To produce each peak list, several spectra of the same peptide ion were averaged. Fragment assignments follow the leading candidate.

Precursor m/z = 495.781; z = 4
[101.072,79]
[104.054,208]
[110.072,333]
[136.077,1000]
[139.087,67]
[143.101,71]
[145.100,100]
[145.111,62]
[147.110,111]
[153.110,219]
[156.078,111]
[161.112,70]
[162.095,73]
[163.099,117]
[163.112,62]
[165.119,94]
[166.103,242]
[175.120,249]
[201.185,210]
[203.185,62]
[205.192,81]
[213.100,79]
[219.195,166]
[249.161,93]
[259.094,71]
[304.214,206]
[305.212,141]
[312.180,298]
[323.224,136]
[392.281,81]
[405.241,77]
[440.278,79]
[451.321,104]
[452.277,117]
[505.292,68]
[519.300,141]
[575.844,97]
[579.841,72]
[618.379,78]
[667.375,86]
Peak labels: {"y1": 175.120, "y2++": 304.214, "y4++": 405.241, "y6++": 519.300, "y7++": 575.844, "b1": 452.277, "b3": 667.375, "Q immonium": 101.072, "Y immonium": 136.077, "tag ion": 305.212}
What it could be:
1. (+304.21)-FSQYLLDSDK(+304.21)R | 0.99
Modifications: an iTRAQ 8-plex tag on the N-terminus and an iTRAQ 8-plex tag on K10
Monoisotopic mass: 1979.0937 Da
Matched intensity: 38%
Source protein: tRNA pseudouridine synthase B (truB, P60340)
Position in protein: 65-75
Organism: Escherichia coli

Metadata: The analysed material came from Escherichia coli. MS/MS fragmentation: HCD.